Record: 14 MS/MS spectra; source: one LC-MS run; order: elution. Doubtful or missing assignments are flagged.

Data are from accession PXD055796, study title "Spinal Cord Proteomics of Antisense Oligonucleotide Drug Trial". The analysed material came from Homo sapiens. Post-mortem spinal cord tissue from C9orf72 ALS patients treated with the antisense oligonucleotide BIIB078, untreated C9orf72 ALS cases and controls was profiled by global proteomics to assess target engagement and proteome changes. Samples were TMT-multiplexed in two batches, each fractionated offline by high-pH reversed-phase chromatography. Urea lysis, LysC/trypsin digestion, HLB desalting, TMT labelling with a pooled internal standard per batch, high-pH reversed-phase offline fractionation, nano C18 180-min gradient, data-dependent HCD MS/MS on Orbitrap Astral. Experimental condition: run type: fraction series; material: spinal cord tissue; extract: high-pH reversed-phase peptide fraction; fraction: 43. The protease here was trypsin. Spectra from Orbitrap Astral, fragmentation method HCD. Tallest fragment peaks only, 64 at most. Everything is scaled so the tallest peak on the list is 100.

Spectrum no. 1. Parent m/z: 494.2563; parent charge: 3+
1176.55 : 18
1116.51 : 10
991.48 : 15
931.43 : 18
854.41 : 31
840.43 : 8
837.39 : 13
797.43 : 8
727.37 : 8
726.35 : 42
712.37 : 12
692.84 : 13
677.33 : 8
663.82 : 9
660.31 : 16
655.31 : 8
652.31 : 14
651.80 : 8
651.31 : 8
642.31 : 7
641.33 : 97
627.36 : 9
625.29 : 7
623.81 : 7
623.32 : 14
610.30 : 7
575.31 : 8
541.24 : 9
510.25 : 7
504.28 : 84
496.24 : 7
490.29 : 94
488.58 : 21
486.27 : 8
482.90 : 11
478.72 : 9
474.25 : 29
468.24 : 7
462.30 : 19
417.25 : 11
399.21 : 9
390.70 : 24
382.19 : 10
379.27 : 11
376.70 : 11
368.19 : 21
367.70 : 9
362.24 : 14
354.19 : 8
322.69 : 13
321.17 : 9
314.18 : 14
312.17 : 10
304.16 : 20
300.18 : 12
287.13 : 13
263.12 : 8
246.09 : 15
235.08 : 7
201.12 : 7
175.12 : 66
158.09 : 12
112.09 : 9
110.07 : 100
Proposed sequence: (tmtpro)-GGAPGNRGGYN(deam)R
P(correct): 0.40
Fragment annotation:
- 175.12: y1
- 837.39: y7
- 991.48: y9
- 496.24: y9^2
- 362.24: b1
- 490.29: b3
- 486.27: b8^2
- 158.09: y1-NH3
- 462.30: a3
- 488.58: precursor-NH3^3
- 112.09: Imm-R-NH3

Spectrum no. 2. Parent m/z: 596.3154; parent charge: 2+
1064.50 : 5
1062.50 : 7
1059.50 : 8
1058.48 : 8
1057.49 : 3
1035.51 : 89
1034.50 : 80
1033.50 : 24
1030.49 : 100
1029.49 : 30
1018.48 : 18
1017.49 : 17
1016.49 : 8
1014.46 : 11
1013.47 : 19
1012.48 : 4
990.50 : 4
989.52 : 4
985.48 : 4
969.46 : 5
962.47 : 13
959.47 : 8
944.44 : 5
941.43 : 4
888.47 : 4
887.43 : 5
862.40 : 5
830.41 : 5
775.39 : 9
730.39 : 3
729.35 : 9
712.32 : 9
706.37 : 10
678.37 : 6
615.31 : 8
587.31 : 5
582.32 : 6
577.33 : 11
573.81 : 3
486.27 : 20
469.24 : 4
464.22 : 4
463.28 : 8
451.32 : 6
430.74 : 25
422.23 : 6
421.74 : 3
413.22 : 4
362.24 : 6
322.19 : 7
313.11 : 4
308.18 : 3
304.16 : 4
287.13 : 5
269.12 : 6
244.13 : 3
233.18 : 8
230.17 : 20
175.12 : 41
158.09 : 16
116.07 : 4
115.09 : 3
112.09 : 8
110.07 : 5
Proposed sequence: (tmtpro)-GTNES(-h2o)LER
P(correct): 0.85
Mods: a TMTpro tag on the N-terminus and dehydration on S5 | Monoisotopic mass: 1190.6216 Da
Fragment annotation:
- 175.12: y1
- 304.16: y2
- 486.27: y4
- 615.31: y5
- 729.35: y6
- 830.41: y7
- 362.24: b1
- 463.28: b2
- 577.33: b3
- 706.37: b4
- 775.39: b5
- 888.47: b6
- 158.09: y1-NH3
- 287.13: y2-NH3
- 469.24: y4-NH3
- 712.32: y6-NH3
- 678.37: a4
- 587.31: precursor-H2O^2
- 313.11: internal NES(-h2o)
- 112.09: Imm-R-NH3

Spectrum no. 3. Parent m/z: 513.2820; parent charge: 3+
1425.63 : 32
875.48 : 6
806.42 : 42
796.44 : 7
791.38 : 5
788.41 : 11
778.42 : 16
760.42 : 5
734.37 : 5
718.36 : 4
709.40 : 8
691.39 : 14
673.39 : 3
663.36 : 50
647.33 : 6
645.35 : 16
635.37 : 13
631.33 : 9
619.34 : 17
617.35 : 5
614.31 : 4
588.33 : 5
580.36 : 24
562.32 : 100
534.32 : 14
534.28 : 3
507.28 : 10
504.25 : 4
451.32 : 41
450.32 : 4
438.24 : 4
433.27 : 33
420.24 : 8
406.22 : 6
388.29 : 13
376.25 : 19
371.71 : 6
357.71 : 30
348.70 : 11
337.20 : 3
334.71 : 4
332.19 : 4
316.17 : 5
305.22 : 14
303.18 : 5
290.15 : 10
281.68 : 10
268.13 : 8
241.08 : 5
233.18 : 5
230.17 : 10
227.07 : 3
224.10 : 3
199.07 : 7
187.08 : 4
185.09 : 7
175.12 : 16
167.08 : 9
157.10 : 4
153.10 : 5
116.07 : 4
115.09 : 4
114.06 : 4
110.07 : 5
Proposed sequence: (tmtpro)-AGETPS(-h2o)EEK(tmtpro)
P(correct): 0.60
Next best: (tmtpro)-AGETPSE(-h2o)EK(tmtpro), probability 0.30
These differ only in where the modification sits.
From protein: Neuromodulin (GAP43, P17677)
Fragment annotation, taking the likeliest candidate:
- 451.32: y1
- 580.36: y2
- 709.40: y3
- 778.42: y4
- 875.48: y5
- 438.24: y5^2
- 376.25: b1
- 433.27: b2
- 562.32: b3
- 663.36: b4
- 760.42: b5
- 281.68: y2-H2O^2
- 691.39: y3-H2O
- 645.35: b4-H2O
- 534.32: a3
- 635.37: a4
- 507.28: precursor-H2O^3
- 167.08: internal PS(-h2o)
- 199.07: internal S(-h2o)E
- 268.13: internal TPS(-h2o)
- 305.22: intact tag

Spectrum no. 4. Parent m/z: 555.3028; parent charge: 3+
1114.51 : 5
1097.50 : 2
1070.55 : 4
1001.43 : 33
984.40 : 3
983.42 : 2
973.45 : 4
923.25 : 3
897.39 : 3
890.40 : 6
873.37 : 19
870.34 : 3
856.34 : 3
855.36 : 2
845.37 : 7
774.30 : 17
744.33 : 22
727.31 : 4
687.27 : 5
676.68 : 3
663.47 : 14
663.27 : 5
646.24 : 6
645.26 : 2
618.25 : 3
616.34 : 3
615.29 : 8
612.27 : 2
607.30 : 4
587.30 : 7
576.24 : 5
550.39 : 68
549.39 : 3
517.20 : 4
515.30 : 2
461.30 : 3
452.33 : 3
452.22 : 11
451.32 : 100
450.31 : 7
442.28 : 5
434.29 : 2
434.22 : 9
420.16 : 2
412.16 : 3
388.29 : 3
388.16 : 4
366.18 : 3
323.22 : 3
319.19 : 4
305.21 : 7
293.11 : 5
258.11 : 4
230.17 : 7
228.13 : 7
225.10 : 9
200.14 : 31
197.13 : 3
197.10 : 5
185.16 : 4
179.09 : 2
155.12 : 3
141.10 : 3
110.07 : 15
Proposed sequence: NISHYEEQLVK(tmtpro)
P(correct): 0.99
Mods: a TMTpro tag on K11 | Monoisotopic mass: 1662.8902 Da | From protein: cAMP-dependent protein kinase type II-alpha regulatory subunit (PRKAR2A, P13861)
Fragment annotation:
- 451.32: y1
- 550.39: y2
- 663.47: y3
- 228.13: b2
- 452.22: b4
- 615.29: b5
- 744.33: b6
- 873.37: b7
- 1001.43: b8
- 1114.51: b9
- 607.30: b10^2
- 434.29: y1-NH3
- 434.22: b4-H2O
- 727.31: b6-NH3
- 855.36: b7-H2O
- 856.34: b7-NH3
- 983.42: b8-H2O
- 984.40: b8-NH3
- 1097.50: b9-NH3
- 200.14: a2
- 587.30: a5
- 845.37: a7
- 197.10: internal SH-CO
- 225.10: internal SH
- 258.11: internal EQ
- 293.11: internal YE
- 388.16: internal SHY
- 517.20: internal SHYE
- 110.07: Imm-H
- 305.21: intact tag

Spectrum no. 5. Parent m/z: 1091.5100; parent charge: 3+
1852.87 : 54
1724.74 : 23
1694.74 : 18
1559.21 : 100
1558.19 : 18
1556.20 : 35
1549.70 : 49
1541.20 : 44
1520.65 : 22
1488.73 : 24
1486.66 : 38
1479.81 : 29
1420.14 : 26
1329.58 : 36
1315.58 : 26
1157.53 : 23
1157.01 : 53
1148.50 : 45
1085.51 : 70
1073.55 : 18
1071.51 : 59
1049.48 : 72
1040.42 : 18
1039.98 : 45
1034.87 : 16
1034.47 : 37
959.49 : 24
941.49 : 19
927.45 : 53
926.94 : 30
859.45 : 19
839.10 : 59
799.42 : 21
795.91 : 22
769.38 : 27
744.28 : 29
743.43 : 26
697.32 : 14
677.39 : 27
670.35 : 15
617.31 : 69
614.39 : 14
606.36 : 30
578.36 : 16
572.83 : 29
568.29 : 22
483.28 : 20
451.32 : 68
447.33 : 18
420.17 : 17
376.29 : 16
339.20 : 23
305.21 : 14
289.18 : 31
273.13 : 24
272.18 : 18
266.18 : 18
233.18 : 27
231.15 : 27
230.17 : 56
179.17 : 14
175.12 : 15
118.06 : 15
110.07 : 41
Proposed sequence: (tmtpro)-GLMAGGRPEGQYSEDEDTDTDEYK(tmtpro) selected as M+1
P(correct): 0.90
Mods: a TMTpro tag on the N-terminus and a TMTpro tag on K24 | Monoisotopic mass: 3270.5120 Da | From protein: Chaperone Ric-8A (RIC8A, Q9NPQ8)
Fragment annotation:
- 451.32: y1
- 614.39: y2
- 743.43: y3
- 959.49: y5
- 606.36: b3
- 677.39: b4
- 1852.87: b15
- 926.94: b15^2
- 1157.01: b19^2
- 1329.58: b22^2
- 941.49: y5-H2O
- 795.91: b13-H2O^2
- 1039.98: b17-H2O^2
- 1148.50: b19-NH3^2
- 447.33: a2
- 578.36: a3
- 1085.51: precursor-NH3^3
- 305.21: intact tag

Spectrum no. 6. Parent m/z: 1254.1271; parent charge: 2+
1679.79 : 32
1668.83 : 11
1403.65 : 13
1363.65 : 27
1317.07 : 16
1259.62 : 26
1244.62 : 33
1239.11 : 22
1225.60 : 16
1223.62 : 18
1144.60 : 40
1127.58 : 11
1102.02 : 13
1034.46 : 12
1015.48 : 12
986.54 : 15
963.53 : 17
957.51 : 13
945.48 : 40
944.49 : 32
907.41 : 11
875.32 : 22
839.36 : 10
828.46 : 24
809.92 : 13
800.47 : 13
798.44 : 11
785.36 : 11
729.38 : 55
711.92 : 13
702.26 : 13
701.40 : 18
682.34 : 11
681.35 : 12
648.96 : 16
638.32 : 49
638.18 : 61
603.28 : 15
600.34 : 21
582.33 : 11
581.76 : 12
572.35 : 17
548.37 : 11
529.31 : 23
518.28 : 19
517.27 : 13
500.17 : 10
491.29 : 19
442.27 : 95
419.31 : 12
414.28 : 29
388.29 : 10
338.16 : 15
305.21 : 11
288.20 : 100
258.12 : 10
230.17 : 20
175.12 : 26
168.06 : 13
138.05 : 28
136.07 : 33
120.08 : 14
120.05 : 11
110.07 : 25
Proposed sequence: (tmtpro)-HSAEVAGYQDSIGQLENDLR selected as M+1
P(correct): 0.90
Next best: (tmtpro)-HSAEVAGYQ(deam)DSIGQLENDLR, probability 0.10
Either deamidation, or the instrument picked a heavier isotope.
Mods: a TMTpro tag on the N-terminus | Monoisotopic mass: 2505.2420 Da | From protein: Alpha-internexin (INA, Q16352)
Fragment annotation, taking the likeliest candidate:
- 175.12: y1
- 288.20: y2
- 517.27: y4
- 944.49: y8
- 1144.60: y10
- 1259.62: y11
- 442.27: b1
- 529.31: b2
- 600.34: b3
- 729.38: b4
- 828.46: b5
- 1127.58: y10-NH3
- 582.33: b3-H2O
- 414.28: a1
- 572.35: a3
- 701.40: a4
- 1244.62: precursor-H2O^2
- 110.07: Imm-H
- 136.07: Imm-Y
- 305.21: intact tag

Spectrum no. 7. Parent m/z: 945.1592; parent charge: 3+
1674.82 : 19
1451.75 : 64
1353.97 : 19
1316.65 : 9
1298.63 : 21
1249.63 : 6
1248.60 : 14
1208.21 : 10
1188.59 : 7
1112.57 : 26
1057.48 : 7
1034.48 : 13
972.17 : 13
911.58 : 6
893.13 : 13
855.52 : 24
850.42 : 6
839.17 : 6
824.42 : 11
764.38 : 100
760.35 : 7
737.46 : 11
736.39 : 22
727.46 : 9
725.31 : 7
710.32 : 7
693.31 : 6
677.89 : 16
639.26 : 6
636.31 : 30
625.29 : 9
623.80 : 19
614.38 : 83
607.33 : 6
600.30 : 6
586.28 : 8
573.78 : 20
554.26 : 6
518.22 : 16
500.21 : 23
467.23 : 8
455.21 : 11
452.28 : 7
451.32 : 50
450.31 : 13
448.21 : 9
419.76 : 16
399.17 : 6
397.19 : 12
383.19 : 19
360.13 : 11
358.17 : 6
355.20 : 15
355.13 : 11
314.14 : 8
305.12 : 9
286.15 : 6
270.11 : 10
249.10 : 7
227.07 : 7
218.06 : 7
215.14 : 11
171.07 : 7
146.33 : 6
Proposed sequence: (tmtpro)-ESDGAPGDLTSLENERQIYK(tmtpro) selected as M+3
P(correct): 0.50
Next best: (tmtpro)-ESDGAPGDLTSLEN(deam)ERQIYK(tmtpro) selected as M+2, probability 0.30
Either deamidation, or the instrument picked a heavier isotope.
Fragment annotation, taking the likeliest candidate:
- 451.32: y1
- 614.38: y2
- 727.46: y3
- 855.52: y4
- 636.31: b3
- 764.38: b5
- 383.19: internal PGDL

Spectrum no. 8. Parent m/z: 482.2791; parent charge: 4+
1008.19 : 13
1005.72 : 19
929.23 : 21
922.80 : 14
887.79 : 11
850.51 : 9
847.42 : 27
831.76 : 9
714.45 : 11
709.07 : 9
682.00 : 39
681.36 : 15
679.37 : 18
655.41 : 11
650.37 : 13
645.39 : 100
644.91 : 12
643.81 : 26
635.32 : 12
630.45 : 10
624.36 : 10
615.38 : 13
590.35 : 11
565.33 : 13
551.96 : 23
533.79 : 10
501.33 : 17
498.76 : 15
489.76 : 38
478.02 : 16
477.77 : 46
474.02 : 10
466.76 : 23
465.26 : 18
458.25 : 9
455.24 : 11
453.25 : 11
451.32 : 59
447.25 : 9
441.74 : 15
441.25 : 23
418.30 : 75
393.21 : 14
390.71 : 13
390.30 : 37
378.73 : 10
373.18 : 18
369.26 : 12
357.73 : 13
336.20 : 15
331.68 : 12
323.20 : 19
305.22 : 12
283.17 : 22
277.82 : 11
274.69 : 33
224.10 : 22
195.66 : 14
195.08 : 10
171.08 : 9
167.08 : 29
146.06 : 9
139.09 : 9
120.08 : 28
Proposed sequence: (tmtpro)-IM(ox)NTFSVVPS(-h2o)PK(tmtpro)
P(correct): 0.50
Next best: (tmtpro)-IM(ox)NT(-h2o)FSVVPSPK(tmtpro), probability 0.15; (tmtpro)-IM(ox)NTFS(-h2o)VVPSPK(tmtpro), probability 0.15
These differ only in where the modification sits.
Fragment annotation, taking the likeliest candidate:
- 451.32: y1
- 274.69: y2^2
- 714.45: y4
- 357.73: y4^2
- 624.36: y9^2
- 418.30: b1
- 565.33: b2
- 679.37: b3
- 501.33: b2-CH4SO
- 615.38: b3-CH4SO
- 390.30: a1
- 477.77: precursor-H2O^4
- 478.02: precursor-NH3^4
- 120.08: Imm-F

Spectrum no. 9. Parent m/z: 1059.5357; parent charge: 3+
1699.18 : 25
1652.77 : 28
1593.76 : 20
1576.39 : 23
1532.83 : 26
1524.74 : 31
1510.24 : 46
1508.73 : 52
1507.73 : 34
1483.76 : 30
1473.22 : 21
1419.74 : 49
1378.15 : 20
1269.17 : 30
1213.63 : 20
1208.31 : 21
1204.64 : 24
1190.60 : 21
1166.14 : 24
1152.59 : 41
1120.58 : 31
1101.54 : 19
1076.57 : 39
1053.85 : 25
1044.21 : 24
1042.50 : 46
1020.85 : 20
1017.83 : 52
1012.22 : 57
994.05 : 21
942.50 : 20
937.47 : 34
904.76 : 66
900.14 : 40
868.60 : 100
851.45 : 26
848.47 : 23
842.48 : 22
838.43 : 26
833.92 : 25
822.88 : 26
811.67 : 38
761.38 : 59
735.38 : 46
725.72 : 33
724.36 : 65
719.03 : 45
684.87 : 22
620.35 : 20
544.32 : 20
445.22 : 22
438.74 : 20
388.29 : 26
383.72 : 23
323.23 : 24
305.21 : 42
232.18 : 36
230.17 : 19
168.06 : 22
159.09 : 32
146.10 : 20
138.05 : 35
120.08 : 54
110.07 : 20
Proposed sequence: (tmtpro)-VESDLLDQEEMVDK(tmtpro)PDIGSYER selected as M+1
P(correct): 0.90
Mods: a TMTpro tag on the N-terminus and a TMTpro tag on K14 | Monoisotopic mass: 3174.5888 Da | From protein: DmX-like protein 2 (DMXL2, Q8TDJ6)
Fragment annotation:
- 724.36: y6
- 684.87: y9^2
- 1483.76: y10
- 620.35: b3
- 735.38: b4
- 848.47: b5
- 1076.57: b7
- 1204.64: b8
- 1593.76: b11
- 1120.58: b14^2
- 1378.15: y21-NH3^2
- 305.21: intact tag

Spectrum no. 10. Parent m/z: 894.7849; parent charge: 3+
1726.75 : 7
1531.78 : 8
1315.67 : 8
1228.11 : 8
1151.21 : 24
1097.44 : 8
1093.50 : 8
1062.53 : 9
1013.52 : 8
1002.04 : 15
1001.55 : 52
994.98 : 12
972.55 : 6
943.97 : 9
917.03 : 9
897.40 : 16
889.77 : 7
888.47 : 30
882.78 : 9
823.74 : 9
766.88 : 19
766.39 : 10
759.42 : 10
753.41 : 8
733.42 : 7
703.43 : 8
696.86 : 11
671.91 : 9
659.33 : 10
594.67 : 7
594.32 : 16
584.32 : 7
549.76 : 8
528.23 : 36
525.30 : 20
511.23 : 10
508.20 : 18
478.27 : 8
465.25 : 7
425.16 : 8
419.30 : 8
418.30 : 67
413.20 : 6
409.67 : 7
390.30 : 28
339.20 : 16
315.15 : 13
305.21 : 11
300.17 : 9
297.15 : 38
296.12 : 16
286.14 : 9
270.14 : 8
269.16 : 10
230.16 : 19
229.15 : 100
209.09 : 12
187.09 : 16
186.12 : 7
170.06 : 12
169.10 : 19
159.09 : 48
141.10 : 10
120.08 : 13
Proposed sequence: (tmtpro)-IPEDEIWQSEPESVDVPAQPI
P(correct): 0.90
Mods: a TMTpro tag on the N-terminus | Monoisotopic mass: 2681.3397 Da | From protein: Amine oxidase [flavin-containing] B (MAOB, P27338) | Peptide ends: one end was not made by the enzyme
Fragment annotation:
- 229.15: y2
- 525.30: y5
- 418.30: b1
- 759.42: b4
- 888.47: b5
- 1001.55: b6
- 1315.67: b8
- 1531.78: b10
- 339.20: y3-H2O
- 390.30: a1
- 297.15: internal PAQ
- 413.20: internal PESV
- 528.23: internal PESVD
- 159.09: Imm-W
- 305.21: intact tag

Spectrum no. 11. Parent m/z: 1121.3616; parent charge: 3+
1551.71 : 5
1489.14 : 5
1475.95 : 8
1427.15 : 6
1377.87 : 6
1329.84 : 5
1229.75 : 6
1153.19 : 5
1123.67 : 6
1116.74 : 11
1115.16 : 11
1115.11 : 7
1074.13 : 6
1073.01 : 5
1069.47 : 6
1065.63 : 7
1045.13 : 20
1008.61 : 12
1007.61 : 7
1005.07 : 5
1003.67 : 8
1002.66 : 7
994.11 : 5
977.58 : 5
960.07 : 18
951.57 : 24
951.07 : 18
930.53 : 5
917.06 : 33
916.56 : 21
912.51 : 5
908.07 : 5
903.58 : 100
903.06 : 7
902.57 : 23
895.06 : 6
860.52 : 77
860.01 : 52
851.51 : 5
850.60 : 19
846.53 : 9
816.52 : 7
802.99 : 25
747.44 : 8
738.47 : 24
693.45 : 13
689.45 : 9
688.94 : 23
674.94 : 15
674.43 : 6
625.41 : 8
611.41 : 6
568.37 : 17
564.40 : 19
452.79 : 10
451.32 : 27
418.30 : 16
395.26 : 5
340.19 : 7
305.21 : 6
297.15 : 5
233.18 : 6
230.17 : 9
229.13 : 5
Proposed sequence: (tmtpro)-IK(tmtpro)PSTLQVENISIGGVLVPLELK(tmtpro) selected as M+2
P(correct): 0.99
Mods: a TMTpro tag on the N-terminus, a TMTpro tag on K2 and a TMTpro tag on K23 | Monoisotopic mass: 3359.0625 Da | From protein: CB1 cannabinoid receptor-interacting protein 1 (CNRIP1, Q96F85)
Fragment annotation:
- 451.32: y1
- 564.40: y2
- 693.45: y3
- 903.58: y5
- 1002.66: y6
- 418.30: b1
- 850.60: b2
- 568.37: b5^2
- 688.94: b7^2
- 1475.95: b8
- 738.47: b8^2
- 802.99: b9^2
- 860.01: b10^2
- 916.56: b11^2
- 960.07: b12^2
- 1045.13: b14^2
- 851.51: b10-NH3^2
- 951.07: b12-H2O^2
- 951.57: b12-NH3^2
- 1007.61: b13-H2O^2
- 340.19: internal PLE
- 305.21: intact tag
- 860.52: b10^2+i
- 917.06: b11^2+i
- 1003.67: y6+i

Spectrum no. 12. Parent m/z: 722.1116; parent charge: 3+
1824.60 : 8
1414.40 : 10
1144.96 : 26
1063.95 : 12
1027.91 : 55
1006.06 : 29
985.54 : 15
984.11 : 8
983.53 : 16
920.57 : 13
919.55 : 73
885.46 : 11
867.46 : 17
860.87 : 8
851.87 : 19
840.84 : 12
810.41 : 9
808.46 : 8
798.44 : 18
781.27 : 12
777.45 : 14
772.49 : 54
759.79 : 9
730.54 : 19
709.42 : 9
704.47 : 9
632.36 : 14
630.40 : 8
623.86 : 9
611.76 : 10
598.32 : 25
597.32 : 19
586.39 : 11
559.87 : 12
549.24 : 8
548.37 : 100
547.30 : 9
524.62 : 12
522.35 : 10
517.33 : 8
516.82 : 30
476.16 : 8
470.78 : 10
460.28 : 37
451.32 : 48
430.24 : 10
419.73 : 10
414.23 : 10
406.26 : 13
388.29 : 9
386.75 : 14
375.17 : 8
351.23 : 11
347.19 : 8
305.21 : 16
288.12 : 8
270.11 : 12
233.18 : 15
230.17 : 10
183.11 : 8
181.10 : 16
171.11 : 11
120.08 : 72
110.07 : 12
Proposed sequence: (tmtpro)-VLSPAFILAAESLPK(tmtpro)
P(correct): 0.85
Mods: a TMTpro tag on the N-terminus and a TMTpro tag on K15 | Monoisotopic mass: 2163.3164 Da | From protein: Collagen alpha-3(VI) chain (COL6A3, P12111) | Peptide ends: one end was not made by the enzyme
Fragment annotation:
- 451.32: y1
- 548.37: y2
- 772.49: b5
- 919.55: b6
- 586.39: b3-H2O
- 270.11: internal AES-H2O
- 288.12: internal AES
- 120.08: Imm-F
- 305.21: intact tag

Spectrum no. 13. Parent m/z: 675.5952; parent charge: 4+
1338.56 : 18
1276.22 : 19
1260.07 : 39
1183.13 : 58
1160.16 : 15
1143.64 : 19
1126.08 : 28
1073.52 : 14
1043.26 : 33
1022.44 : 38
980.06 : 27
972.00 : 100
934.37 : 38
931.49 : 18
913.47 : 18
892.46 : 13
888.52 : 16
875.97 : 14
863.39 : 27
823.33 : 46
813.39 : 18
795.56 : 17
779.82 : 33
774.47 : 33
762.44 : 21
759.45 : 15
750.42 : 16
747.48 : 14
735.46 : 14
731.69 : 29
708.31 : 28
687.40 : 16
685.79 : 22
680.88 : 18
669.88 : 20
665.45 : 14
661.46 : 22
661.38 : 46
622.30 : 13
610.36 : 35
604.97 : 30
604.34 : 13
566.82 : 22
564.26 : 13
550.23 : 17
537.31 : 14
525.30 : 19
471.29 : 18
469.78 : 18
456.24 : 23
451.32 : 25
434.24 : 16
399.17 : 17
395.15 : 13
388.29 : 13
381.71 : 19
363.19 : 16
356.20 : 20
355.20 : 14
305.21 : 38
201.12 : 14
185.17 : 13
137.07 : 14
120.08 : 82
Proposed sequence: (tmtpro)-VEQLFQVMNGILAQDSAC(cam)SQR selected as M+1
P(correct): 0.85
Mods: a TMTpro tag on the N-terminus and carbamidomethylation on C18 | Monoisotopic mass: 2697.3539 Da | From protein: DNA-dependent protein kinase catalytic subunit (PRKDC, P78527)
Fragment annotation:
- 550.23: y4
- 708.31: y6
- 823.33: y7
- 1022.44: y9
- 661.38: b3
- 774.47: b4
- 934.37: y8-NH3
- 120.08: Imm-F
- 305.21: intact tag

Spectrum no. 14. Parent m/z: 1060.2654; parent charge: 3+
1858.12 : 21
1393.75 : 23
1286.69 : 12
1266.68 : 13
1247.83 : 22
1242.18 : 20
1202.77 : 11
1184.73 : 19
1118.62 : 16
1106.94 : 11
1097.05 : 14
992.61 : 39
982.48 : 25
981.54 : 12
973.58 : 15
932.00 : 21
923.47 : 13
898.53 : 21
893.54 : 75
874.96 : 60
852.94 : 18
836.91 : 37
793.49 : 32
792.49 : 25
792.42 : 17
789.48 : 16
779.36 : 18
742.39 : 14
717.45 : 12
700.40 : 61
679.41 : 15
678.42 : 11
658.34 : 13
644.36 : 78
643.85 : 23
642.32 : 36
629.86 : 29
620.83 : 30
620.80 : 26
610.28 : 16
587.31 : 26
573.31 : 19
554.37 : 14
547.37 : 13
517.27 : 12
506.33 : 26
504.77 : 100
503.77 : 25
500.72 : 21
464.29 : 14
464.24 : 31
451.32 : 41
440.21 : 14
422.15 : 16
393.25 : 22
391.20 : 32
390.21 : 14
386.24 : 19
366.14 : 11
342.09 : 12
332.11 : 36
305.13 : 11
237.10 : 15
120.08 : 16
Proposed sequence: (tmtpro)-ESHPATVFILFSDLNPLVTLGGNK(tmtpro) selected as M+1
P(correct): 0.90
Mods: a TMTpro tag on the N-terminus and a TMTpro tag on K24 | Monoisotopic mass: 3176.7731 Da | From protein: NAD-capped RNA hydrolase NUDT12 (NUDT12, Q9BQG2)
Fragment annotation:
- 451.32: y1
- 679.41: y4
- 792.49: y5
- 893.54: y6
- 992.61: y7
- 658.34: b3
- 464.24: b6^2
- 587.31: b8^2
- 1286.69: b9
- 643.85: b9^2
- 700.40: b10^2
- 874.96: b13^2
- 1184.73: y9-H2O
- 504.77: b7-H2O^2
- 440.21: internal DLNP
- 120.08: Imm-F
- 644.36: b9^2+i
- 793.49: y5+i